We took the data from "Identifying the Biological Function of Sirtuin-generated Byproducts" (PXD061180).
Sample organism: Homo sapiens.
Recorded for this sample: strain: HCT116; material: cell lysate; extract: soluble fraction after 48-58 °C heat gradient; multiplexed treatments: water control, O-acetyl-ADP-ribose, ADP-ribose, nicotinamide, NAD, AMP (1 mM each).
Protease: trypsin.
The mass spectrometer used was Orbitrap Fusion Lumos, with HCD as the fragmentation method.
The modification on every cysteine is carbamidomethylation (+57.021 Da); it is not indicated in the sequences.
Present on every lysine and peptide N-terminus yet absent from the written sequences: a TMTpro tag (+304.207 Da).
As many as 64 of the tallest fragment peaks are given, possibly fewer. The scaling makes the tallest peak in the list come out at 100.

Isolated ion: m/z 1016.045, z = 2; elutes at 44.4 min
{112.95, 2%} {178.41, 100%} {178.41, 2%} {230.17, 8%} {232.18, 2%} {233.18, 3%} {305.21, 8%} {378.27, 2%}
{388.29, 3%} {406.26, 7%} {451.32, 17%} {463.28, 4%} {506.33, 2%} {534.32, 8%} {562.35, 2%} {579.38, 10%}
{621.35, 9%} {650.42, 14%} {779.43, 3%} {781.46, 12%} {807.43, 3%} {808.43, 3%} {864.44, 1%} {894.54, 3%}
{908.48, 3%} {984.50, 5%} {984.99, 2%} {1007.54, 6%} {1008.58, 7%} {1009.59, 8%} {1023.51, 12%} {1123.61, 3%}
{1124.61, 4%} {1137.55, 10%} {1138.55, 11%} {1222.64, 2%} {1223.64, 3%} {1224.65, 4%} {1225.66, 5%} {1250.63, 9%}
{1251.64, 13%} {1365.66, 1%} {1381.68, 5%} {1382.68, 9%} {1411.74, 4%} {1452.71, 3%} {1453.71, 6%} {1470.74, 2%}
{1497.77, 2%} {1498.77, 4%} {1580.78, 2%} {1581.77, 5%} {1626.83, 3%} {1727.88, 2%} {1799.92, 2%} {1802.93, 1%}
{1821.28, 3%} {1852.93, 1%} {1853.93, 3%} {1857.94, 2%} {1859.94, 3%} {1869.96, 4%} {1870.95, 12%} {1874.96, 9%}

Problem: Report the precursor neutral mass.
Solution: 2030.075 Da, i.e. (m/z − 1.00728) × 2.

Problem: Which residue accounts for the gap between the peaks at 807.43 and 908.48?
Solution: The match is threonine (T): gap 101.05, residue mass 101.05.

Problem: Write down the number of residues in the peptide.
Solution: Its length is 13 residues.

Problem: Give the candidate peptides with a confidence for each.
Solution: TGASWTDNIMAQK (almost certain)

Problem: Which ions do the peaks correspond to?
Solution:
- y1, 451.32
- y3, 650.42
- b9 isotope, 1251.64
- y4, 781.46
- b7, 1023.51
- b8 isotope, 1138.55
- b8, 1137.55
- y2, 579.38
- b4, 621.35
- b9, 1250.63
- b3, 534.32
- y6 isotope, 1009.59
- tag ion, 305.21
- y6, 1008.58
- b1, 406.26
- precursor-NH3^2+, 1007.54
- b10, 1381.68
- y8 isotope, 1225.66
- b2, 463.28
- y8, 1224.65
- y7 isotope, 1124.61
- b6, 908.48
- y7, 1123.61
- a9 isotope, 1223.64
- b11, 1452.71
- a5, 779.43
- y5, 894.54
- b5 isotope, 808.43
- b5, 807.43
- a9, 1222.64
- y2-NH3, 562.35
- a3, 506.33
- y10, 1497.77
- a1, 378.27
- b12, 1580.78

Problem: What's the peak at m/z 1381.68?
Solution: For m/z 1381.68, the assignment is b10: the first 10 residues (TGASWTDNIM), charge 1+.

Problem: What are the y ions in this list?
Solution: y1, y2, y3, y4, y5, y6, y7, y8 and y10.

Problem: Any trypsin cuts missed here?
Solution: None present.